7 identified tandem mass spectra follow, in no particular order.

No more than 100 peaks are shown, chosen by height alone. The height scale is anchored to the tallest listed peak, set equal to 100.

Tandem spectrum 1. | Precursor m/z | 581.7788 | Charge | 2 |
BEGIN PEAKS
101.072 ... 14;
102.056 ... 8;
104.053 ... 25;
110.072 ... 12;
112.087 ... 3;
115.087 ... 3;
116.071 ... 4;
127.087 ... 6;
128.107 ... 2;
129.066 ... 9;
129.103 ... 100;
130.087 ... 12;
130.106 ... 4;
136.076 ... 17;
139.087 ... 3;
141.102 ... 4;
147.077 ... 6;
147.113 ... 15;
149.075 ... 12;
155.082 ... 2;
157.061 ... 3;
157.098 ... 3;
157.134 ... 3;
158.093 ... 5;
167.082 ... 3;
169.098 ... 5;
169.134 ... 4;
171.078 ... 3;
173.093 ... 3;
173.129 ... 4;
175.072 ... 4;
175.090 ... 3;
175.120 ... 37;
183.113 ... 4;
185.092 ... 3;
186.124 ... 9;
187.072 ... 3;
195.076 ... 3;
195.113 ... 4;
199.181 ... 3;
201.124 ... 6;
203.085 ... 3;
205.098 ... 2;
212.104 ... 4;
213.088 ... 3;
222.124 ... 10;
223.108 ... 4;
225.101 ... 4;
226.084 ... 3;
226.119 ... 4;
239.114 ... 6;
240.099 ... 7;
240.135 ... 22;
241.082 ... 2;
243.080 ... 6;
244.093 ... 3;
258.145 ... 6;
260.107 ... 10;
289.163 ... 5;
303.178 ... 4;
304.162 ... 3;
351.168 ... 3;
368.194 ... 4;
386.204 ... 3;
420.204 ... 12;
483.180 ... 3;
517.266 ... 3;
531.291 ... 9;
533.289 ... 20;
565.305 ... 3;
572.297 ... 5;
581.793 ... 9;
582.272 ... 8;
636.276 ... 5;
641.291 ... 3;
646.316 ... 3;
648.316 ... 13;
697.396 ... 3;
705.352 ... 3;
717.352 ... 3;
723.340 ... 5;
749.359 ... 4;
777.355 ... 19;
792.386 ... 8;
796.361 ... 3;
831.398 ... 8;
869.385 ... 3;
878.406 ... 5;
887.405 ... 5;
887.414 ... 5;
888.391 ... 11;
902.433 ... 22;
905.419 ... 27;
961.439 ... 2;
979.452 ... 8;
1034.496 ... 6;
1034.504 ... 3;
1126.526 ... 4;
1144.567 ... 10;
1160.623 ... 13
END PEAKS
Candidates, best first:
1. EKQEDIMNR (99%)
Monoisotopic mass: 1161.5448 Da
Precursor error: -1.5 ppm
Matched intensity: 32%
Bond coverage: 8 of 8
Ion assignments: 175.12 y1, 905.42 y7, 104.05 imm. M, 240.14 b2-18, 533.29 y4, 777.36 y6, 101.07 imm. Q, 648.32 y5, 420.20 y3, 888.39 y7-17, 102.06 a1, 258.15 b2, 158.09 y1-17, 887.41 y7-18, 289.16 y2, 368.19 b3-18, 386.20 b3, 517.27 y8(2+), 112.09 imm. R-17

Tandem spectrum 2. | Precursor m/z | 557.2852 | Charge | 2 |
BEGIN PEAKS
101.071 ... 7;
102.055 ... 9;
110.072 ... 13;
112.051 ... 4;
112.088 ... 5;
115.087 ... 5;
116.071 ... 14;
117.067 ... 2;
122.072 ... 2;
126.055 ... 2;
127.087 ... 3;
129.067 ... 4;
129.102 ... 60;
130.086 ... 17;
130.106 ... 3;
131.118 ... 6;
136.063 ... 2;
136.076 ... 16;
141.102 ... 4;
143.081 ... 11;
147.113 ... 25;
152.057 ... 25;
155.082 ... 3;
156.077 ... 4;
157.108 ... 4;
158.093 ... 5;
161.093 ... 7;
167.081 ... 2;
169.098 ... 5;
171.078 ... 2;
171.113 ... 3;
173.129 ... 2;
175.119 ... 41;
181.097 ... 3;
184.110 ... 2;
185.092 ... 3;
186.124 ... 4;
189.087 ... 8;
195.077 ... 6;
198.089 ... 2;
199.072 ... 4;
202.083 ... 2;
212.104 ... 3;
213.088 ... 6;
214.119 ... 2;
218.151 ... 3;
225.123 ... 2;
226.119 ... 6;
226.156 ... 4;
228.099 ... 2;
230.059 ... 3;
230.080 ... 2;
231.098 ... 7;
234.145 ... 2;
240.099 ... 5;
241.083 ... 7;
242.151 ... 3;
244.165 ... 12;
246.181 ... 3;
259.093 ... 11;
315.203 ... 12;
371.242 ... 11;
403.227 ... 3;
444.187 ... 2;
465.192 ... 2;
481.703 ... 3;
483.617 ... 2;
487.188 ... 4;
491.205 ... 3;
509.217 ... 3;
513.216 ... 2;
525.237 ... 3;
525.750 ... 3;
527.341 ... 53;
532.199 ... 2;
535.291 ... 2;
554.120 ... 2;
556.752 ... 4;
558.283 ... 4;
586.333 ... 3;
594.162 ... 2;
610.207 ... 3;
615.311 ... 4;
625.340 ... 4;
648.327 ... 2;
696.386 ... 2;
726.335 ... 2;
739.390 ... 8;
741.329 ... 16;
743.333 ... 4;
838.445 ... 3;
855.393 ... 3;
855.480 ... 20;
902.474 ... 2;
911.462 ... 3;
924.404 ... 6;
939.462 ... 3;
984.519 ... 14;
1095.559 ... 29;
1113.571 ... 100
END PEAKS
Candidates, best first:
1. EEVNDRPVR (98%)
Monoisotopic mass: 1112.5574 Da
Precursor error: -1.4 ppm
Matched intensity: 39%
Bond coverage: 5 of 8
Ion assignments: 1113.57 parent, 527.34 y4, 175.12 y1, 855.48 y7, 984.52 y8, 371.24 y3, 259.09 b2, 102.06 a1, 739.39 y6-17, 241.08 b2-18, 231.10 a2, 158.09 y1-17, 112.09 imm. R-17, 743.33 b6, 157.11 y1-18, 625.34 y5-17, 911.46 a8, 939.46 b8

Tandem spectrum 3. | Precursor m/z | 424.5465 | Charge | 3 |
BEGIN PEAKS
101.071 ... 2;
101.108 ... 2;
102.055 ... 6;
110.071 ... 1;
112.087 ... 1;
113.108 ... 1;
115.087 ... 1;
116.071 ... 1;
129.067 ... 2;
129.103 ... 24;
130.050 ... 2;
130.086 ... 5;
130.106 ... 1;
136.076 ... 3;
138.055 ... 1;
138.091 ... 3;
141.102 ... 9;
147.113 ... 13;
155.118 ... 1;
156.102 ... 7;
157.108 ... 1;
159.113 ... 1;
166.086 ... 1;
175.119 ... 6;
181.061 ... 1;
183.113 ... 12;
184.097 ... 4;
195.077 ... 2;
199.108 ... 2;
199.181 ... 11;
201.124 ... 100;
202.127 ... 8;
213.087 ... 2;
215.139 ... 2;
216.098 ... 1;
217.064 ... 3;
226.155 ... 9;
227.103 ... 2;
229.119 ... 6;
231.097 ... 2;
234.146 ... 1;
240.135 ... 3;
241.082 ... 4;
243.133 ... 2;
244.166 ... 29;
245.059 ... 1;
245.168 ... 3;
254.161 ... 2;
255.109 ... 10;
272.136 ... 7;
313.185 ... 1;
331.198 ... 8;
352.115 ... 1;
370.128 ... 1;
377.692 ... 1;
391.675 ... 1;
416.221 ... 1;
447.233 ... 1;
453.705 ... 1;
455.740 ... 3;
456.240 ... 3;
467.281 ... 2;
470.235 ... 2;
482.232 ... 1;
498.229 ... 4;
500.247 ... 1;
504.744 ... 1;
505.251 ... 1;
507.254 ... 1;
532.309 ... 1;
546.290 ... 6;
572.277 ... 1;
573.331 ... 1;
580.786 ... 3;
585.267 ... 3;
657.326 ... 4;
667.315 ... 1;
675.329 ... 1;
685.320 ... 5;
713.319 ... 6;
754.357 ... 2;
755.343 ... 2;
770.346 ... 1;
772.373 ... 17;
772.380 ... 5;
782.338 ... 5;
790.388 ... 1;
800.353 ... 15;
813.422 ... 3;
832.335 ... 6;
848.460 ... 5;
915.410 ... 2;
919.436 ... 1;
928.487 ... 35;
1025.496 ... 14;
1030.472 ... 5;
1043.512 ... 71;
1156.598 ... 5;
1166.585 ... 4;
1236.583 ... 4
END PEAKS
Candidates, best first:
1. DLDRPESQSPK (99%)
Monoisotopic mass: 1270.6153 Da
Precursor error: +1.8 ppm
Matched intensity: 65%
Bond coverage: 9 of 10
Ion assignments: 201.12 a2, 1043.51 y9, 928.49 y8, 244.17 y2, 129.10 y1-18, 1025.50 y9-18, 147.11 y1, 226.16 y2-18, 331.20 y3, 202.13 a2+i, 272.14 int DR, 102.06 imm. E, 546.29 y5, 229.12 b2, 772.38 y7, 130.09 y1-17, 1156.60 y10, 657.33 y6-18, 498.23 int DRPE, 245.17 y2+i, 455.74 y8-18(2+), 254.16 int RP, 101.07 imm. Q, 227.10 int PE, 101.11 imm. K, 470.24 int RPES, 199.11 int PE-28, 130.11 y1-18+i, 216.10 int SQ, 377.69 y7-18(2+), 675.33 y6, 482.23 b4-18, 500.25 b4, 112.09 imm. R-17, 313.19 y3-18

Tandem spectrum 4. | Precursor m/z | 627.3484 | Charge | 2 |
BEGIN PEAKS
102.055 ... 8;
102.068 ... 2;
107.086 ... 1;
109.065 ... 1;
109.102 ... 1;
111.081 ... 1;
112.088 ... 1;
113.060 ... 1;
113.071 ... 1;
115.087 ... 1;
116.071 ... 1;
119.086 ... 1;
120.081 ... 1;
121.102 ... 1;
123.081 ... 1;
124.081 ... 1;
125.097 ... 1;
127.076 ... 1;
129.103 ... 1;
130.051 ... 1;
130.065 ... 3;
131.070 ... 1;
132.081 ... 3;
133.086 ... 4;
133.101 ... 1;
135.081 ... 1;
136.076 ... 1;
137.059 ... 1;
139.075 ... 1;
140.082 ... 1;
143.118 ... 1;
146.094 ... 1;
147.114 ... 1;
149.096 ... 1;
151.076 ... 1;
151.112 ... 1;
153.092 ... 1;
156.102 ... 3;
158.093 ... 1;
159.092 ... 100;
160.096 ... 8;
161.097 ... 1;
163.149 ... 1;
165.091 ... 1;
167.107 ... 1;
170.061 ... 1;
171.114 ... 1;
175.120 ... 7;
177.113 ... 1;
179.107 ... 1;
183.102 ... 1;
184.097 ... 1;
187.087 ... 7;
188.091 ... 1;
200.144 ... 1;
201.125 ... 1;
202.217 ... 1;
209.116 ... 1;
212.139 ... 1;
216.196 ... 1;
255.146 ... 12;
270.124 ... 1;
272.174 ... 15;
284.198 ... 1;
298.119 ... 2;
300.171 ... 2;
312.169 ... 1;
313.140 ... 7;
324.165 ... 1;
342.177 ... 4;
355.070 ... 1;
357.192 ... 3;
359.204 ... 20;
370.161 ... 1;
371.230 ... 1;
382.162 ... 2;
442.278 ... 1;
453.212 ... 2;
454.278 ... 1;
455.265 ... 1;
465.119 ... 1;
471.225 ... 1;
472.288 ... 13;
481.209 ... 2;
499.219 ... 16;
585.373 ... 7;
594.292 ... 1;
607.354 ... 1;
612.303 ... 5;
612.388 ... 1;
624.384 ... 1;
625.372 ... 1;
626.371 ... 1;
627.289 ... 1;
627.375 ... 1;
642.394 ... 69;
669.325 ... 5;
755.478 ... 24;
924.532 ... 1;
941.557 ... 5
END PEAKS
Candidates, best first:
1. ESGPLQGKGKPR (90%)
Monoisotopic mass: 1252.6888 Da
Precursor error: -5.2 ppm
Matched intensity: 13%
Bond coverage: 5 of 11
Ion assignments: 272.17 y2, 255.15 y2-17, 102.06 a1, 175.12 y1, 669.33 b7, 612.30 b6, 594.29 b6-18, 158.09 y1-17, 442.28 y8(2+), 112.09 imm. R-17

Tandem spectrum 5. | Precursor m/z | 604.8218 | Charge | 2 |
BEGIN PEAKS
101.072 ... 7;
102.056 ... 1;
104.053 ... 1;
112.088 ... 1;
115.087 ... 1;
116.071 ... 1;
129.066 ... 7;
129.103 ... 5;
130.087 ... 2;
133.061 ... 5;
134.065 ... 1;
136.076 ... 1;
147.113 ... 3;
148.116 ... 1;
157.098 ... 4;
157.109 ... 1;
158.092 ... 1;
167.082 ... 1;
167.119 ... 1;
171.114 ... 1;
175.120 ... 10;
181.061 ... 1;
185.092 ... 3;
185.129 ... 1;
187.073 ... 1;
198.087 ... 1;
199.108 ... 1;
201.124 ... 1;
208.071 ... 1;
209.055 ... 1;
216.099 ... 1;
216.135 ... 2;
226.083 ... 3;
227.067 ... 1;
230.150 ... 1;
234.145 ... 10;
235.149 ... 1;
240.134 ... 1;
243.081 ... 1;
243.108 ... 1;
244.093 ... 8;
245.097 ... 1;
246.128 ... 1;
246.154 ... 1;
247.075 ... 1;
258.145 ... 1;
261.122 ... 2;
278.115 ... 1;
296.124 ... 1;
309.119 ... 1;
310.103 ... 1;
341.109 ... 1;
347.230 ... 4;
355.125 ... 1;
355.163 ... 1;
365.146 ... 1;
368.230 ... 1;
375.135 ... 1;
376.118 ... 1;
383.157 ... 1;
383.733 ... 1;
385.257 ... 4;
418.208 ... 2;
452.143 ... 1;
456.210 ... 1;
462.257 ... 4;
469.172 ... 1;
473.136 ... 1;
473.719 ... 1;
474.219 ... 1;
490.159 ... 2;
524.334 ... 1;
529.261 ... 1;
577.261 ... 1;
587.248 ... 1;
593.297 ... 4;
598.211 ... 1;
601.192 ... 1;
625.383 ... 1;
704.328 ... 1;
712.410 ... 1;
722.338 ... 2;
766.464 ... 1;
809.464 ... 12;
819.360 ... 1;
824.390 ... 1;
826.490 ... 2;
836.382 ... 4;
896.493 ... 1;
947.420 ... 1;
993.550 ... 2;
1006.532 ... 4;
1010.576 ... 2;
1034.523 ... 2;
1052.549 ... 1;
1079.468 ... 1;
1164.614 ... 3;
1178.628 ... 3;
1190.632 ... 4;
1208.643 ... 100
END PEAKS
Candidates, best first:
1. [Gln->pyro-Glu]-QSPSPSTRPIR (90%)
Monoisotopic mass: 1207.6309 Da
Precursor error: -1.6 ppm
Matched intensity: 58%
Bond coverage: 5 of 10
Ion assignments: 1208.64 parent, 809.46 y7-17, 175.12 y1, 101.07 imm. Q, 385.26 y3, 1006.53 a10, 1034.52 b10, 826.49 y7, 1010.58 y9, 993.55 y9-17, 712.41 y6-17, 824.39 b8, 896.49 y8-17, 112.09 imm. R-17, 278.12 b3-18, 625.38 y5-17, 355.16 a4, 383.16 b4, 181.06 b2-18, 365.15 b4-18, 158.09 y1-17, 368.23 y3-17, 157.11 y1-18, 524.33 y4-17, 296.12 b3

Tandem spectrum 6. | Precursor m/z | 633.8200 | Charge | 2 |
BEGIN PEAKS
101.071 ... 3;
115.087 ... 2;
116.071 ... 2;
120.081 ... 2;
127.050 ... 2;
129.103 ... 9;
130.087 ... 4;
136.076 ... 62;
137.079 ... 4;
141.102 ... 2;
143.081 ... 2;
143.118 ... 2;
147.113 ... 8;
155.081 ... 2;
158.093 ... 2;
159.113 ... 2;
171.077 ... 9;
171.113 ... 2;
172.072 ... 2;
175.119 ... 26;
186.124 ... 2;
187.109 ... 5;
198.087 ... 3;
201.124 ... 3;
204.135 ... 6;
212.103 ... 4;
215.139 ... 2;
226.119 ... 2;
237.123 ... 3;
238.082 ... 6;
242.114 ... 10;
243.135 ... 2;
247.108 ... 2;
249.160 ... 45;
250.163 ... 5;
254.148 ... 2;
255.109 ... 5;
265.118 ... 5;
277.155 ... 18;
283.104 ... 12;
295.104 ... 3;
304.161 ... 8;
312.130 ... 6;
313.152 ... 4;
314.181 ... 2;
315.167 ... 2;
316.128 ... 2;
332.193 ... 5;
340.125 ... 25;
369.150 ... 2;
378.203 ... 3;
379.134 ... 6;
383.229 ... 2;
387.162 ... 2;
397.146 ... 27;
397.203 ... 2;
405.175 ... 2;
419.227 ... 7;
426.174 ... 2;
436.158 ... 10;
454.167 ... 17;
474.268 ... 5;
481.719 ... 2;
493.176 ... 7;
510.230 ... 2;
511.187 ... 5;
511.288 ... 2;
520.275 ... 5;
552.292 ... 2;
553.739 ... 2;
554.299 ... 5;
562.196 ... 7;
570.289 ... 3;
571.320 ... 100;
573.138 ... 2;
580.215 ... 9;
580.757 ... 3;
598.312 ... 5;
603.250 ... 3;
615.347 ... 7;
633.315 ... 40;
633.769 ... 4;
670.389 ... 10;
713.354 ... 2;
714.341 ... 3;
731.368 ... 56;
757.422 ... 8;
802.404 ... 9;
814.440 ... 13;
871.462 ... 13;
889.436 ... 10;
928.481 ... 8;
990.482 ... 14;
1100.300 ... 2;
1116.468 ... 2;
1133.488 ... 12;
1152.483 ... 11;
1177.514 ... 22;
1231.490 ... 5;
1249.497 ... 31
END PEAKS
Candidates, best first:
1. LYTSAPNTSQGK (99%)
Monoisotopic mass: 1265.6252 Da
Precursor error: +0.2 ppm
Matched intensity: 33%
Bond coverage: 9 of 11
Ion assignments: 136.08 imm. Y, 731.37 y7, 249.16 a2, 277.16 b2, 990.48 y10, 889.44 y9, 129.10 y1-18, 802.40 y8, 147.11 y1, 419.23 y4, 204.14 y2, 520.28 y5, 250.16 a2+i, 187.11 y2-17, 332.19 y3, 313.15 int PNT, 130.09 y1-17, 137.08 imm. Y+i, 378.20 b3, 101.07 imm. Q, 714.34 y7-17, 315.17 y3-17, 713.35 y7-18, 314.18 y3-18, 186.12 y2-18

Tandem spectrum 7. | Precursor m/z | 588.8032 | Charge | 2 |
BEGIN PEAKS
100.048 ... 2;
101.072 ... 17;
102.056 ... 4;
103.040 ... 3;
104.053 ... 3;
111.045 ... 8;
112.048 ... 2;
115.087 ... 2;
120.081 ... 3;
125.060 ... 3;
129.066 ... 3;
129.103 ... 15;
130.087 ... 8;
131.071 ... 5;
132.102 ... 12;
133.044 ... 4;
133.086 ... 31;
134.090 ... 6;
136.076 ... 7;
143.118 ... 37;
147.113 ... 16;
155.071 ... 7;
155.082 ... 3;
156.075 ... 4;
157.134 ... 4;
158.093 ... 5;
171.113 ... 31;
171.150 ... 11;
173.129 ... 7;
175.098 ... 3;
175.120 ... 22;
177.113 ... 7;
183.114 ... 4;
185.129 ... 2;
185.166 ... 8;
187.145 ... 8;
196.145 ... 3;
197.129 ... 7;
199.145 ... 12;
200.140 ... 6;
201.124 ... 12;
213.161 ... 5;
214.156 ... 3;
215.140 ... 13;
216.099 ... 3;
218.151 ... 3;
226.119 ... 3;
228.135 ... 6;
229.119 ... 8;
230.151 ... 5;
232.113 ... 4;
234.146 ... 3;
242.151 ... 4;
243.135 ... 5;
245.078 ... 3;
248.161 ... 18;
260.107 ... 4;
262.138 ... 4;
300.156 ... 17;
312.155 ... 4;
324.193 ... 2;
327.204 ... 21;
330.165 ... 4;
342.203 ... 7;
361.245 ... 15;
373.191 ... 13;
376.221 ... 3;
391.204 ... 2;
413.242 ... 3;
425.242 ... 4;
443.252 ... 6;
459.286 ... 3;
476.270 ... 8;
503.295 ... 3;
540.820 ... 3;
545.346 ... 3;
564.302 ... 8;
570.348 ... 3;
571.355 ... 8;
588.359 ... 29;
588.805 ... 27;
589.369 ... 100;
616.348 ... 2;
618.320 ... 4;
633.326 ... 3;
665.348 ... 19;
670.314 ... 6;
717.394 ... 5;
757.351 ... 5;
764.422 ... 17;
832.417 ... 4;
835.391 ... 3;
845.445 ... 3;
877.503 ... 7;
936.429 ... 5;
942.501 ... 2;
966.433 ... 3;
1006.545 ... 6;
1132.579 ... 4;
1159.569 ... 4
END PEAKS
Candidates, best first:
1. YAPGATSISPGR (90%)
Monoisotopic mass: 1175.5935 Da
Precursor error: -1.4 ppm
Matched intensity: 11%
Bond coverage: 5 of 11
Ion assignments: 588.81 parent(2+), 175.12 y1, 300.16 y6-17(2+), 136.08 imm. Y, 158.09 y1-17, 717.39 y7, 845.45 y9, 942.50 y10, 616.35 y6

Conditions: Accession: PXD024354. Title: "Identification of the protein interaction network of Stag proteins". Sample source (organism): Homo sapiens. The peptides result from digestion with trypsin. The experiment used Q Exactive as its mass spectrometer. Fragment m/z values are singly charged equivalents where a charge could be assigned, and as recorded otherwise.